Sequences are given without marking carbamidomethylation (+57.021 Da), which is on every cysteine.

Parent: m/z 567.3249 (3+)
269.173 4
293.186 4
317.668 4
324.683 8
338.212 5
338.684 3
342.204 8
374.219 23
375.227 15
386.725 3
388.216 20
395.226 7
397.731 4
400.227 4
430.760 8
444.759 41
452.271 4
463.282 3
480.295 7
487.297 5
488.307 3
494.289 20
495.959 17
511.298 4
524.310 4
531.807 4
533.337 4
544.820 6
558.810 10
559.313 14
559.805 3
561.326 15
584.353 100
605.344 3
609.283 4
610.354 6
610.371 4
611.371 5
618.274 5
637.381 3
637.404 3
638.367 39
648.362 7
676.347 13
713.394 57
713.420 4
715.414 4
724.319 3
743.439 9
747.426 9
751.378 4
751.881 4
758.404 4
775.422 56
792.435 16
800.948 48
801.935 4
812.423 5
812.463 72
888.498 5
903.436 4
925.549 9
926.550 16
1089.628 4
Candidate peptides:
1) VN[Deamidated]GRPLHLVEPQALR (almost certain, 98%)
Elemental formula: C75H126N24O21
Theoretical neutral mass: 1698.9529 Da
Error: -0.0 ppm
Intensity explained: 73%
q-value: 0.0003
Observed mass: 1698.953 Da
Residues whose order the peaks leave open: G3-L6, Q12-R15
Peak labels: y4 487.297, y5 584.353, y6 713.394, y7 812.463, y8 925.549, y8++ 463.282, y9++ 531.807, y13++ 743.439, y13+++ 495.959, y14++ 800.948, b6 638.367, b7 775.422, b7++ 388.216, b8 888.498, b8++ 444.759, b9++ 494.289, b10++ 558.810, y7-H2O++ 397.731, y14-NH3++ 792.435, b7-NH3 758.404, a6 610.371, a7 747.426, p-H2O+++ 561.326, LVE internal 342.204, b10++ isotope 559.313

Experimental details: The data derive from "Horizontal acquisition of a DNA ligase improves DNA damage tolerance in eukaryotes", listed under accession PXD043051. The material is from Adineta vaga. Conditions of this sample: material: whole animal soluble protein extract. Proteins were cut into peptides with trypsin. The spectra were recorded on timsTOF Pro.